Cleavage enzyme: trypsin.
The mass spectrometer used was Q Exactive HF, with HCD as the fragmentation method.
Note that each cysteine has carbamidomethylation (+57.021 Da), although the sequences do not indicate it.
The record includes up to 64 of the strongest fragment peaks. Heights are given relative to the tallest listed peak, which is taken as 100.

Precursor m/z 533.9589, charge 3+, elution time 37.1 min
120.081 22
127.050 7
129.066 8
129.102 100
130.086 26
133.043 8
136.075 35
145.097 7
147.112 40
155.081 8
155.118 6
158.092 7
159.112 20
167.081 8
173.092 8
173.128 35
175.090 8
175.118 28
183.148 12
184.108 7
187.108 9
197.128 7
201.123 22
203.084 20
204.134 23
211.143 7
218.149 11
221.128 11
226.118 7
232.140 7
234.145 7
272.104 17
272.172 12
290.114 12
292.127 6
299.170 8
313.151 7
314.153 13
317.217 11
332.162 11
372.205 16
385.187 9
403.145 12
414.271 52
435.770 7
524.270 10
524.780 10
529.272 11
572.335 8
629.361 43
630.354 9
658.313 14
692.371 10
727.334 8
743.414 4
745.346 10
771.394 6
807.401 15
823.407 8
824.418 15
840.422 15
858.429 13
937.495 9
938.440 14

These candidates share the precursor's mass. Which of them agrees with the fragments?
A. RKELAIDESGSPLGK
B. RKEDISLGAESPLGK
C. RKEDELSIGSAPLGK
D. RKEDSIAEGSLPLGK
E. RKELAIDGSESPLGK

RKEDELSIGSAPLGK, labeled C. Per candidate, the matched b and y ions number 5 for A, 7 for B, 11 for C, 6 for D and 6 for E.

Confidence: 99%
Explained peaks: 147.112 -> y1, 204.134 -> y2, 317.217 -> y3, 159.112 -> y3 2+, 414.271 -> y4, 572.335 -> y6, 629.361 -> y7, 529.272 -> b4, 658.313 -> b5, 771.394 -> b6, 858.429 -> b7, 129.102 -> y1-H2O, 130.086 -> y1-NH3, 187.108 -> y2-NH3, 840.422 -> b7-H2O, 313.151 -> internal GSAP